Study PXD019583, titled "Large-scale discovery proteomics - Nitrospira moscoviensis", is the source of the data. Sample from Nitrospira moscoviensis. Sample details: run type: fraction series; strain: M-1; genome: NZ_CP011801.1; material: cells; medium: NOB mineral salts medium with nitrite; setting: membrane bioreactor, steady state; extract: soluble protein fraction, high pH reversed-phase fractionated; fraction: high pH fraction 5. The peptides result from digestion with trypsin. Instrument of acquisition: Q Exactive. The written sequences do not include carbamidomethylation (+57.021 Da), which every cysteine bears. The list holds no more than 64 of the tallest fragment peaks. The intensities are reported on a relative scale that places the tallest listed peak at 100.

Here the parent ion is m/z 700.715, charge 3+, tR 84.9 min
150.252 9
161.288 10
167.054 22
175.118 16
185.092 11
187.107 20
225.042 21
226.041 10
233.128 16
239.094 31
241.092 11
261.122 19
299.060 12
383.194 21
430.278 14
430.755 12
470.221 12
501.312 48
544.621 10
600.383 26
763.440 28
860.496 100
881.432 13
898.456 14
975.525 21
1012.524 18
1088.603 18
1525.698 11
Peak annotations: [(860.496, "y8"), (501.312, "y5"), (763.440, "y7"), (600.383, "y6"), (383.194, "int PGVE"), (975.525, "y9"), (187.107, "a2"), (261.122, "int PY"), (1088.603, "y10"), (1012.524, "b10"), (233.128, "int PY-CO"), (175.118, "y1"), (430.278, "y4"), (881.432, "b9-H2O"), (430.755, "y8(2+)"), (470.221, "int PGVES")]
Proposed sequence: DVKPGVESSIIDPYVAAIAR (prob. 90%)
Modified residues: none
Elemental formula: C94H154N24O30
Monoisotopic mass: 2099.1263 Da
Explained intensity: 70%
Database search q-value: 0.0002
Protein match: Putative Nucleotidyl transferase (NITMOv2_3740, A0A0K2GGR4)
Protein's organism: Nitrospira moscoviensis
Observed mass: 2099.123 Da